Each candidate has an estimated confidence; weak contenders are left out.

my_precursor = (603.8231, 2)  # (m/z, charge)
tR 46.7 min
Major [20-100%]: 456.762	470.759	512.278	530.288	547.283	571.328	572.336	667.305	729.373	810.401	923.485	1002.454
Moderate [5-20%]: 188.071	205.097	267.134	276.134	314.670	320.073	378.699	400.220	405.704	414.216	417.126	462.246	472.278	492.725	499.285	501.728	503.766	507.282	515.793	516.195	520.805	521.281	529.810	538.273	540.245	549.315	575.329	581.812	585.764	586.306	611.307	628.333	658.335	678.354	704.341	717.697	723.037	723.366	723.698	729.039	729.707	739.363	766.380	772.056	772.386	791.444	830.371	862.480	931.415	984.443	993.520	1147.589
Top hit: GRMALEFNRL
Confidence: fairly high
Mods: none | Theoretical neutral mass: 1205.6339 Da | Mass error: -1.9 ppm | Intensity explained: 6% | Bond coverage: 6 of 9 | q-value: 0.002 | Protein: TNFAIP3-interacting protein 1 (TNIP1, Q15025) | Position in protein: 185-194 | Residues the ladder does not order: G1-R2, F7-R9
Annotation: b6+ at 658.335, y4+ at 549.315, y8+ at 993.520, b9++ at 538.273, y5+ at 678.354, y6+ at 791.444, y7+ at 862.480

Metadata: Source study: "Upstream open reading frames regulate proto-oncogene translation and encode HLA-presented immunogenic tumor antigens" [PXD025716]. organism=Homo sapiens. Recorded for this sample: material: CD34-enriched hematopoietic progenitor cells from mobilized blood; clinical group: benign (no hematological malignancy); extract: HLA class I peptides (W6/32 immunoaffinity); method: nano-LC-MS/MS, Orbitrap Fusion Lumos, CID, positive. These peptides were analyzed without prior protease digestion. Precursor fragmentation: CID.